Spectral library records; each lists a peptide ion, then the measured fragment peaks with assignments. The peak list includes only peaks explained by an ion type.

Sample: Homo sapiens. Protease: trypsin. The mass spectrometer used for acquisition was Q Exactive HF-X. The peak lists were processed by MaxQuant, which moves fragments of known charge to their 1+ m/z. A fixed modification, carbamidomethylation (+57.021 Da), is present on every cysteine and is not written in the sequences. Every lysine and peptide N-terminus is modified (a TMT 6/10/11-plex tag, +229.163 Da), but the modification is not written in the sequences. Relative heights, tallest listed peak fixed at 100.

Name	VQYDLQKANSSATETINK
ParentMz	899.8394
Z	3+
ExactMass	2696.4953
x 230.171 intensity 100 assignment cleaved tag
x 301.245 intensity 19 assignment a1
x 329.240 intensity 27 assignment b1
x 376.277 intensity 17 assignment y1
x 457.298 intensity 17 assignment b2
x 490.320 intensity 23 assignment y2
x 603.404 intensity 9 assignment y3
x 704.452 intensity 13 assignment y4
x 735.389 intensity 30 assignment b4
x 848.474 intensity 6 assignment b5
x 934.544 intensity 9 assignment y6
x 976.532 intensity 7 assignment b6
x 1005.580 intensity 6 assignment y7
x 1092.612 intensity 6 assignment y8
x 1179.646 intensity 7 assignment y9
x 1293.688 intensity 6 assignment y10
x 1305.795 intensity 6 assignment a7
x 1333.791 intensity 16 assignment b7
x 1364.725 intensity 7 assignment y11
x 1404.828 intensity 9 assignment b8
x 1518.872 intensity 14 assignment b9
x 1605.907 intensity 7 assignment b10
x 1692.938 intensity 9 assignment b11
x 1721.986 intensity 6 assignment y12
x 1763.974 intensity 7 assignment b12
x 1865.023 intensity 6 assignment b13
x 1963.129 intensity 14 assignment y14
x 1994.063 intensity 11 assignment b14
x 2095.112 intensity 7 assignment b15
x 2322.237 intensity 8 assignment b17
x 2369.277 intensity 8 assignment y17
Probability: 0.99

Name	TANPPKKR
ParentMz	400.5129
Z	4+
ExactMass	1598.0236
x 112.087 intensity 4 assignment imm R-NH3
x 158.092 intensity 2 assignment y1-NH3
x 175.119 intensity 19 assignment y1
x 230.171 intensity 60 assignment cleaved tag
x 303.223 intensity 2 assignment a1
x 331.218 intensity 8 assignment b1
x 374.261 intensity 2 assignment a2
x 402.255 intensity 15 assignment b2
x 488.303 intensity 4 assignment a3
x 516.299 intensity 18 assignment b3
x 812.575 intensity 3 assignment internal PKK
x 969.662 intensity 17 assignment y4-NH3
x 986.688 intensity 3 assignment y4
x 1066.715 intensity 13 assignment y5-NH3
x 1083.742 intensity 19 assignment y5
x 1268.823 intensity 9 assignment y7
x 1599.032 intensity 100 assignment parent
Probability: 0.99